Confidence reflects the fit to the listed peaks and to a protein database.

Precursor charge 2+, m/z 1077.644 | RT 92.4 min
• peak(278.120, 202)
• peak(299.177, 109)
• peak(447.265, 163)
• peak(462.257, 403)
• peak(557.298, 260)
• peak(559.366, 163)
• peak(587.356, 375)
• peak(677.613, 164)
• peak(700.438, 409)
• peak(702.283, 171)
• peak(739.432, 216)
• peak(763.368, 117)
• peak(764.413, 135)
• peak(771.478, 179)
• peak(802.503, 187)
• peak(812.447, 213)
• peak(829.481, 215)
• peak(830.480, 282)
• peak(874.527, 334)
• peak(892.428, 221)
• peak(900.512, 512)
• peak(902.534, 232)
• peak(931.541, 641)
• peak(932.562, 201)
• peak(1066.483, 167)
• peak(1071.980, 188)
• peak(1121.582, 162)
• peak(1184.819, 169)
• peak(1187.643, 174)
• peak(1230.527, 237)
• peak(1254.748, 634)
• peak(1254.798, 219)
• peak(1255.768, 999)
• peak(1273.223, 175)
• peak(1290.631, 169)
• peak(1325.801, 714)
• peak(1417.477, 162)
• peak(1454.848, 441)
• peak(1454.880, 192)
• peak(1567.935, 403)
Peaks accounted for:
1325.801,y(13)
931.541,y(9)
1254.748,y(12)
900.512,b(8)
1454.848,y(14)
700.438,b(6)
462.257,y(4)
1567.935,y(15)
587.356,b(5)
874.527,y(8)
829.481,b(7)
812.447,b(7)-NH3
Likeliest peptide: LFVNLLEAPLIGSLIVDSLK (confidence 0.90)
Formula: C102H172N22O28 | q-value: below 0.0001 | Neutral mass: 2153.273 Da | Residues the ladder does not order: L1-L5, P9-I11, S13-V16, D17-K20

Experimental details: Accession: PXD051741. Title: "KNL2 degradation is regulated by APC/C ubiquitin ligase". Taxonomy: Arabidopsis thaliana. Sample details: extract: IgG bead affinity purification, in-gel tryptic digest. Proteins were subjected to digestion with trypsin. Source instrument: maXis.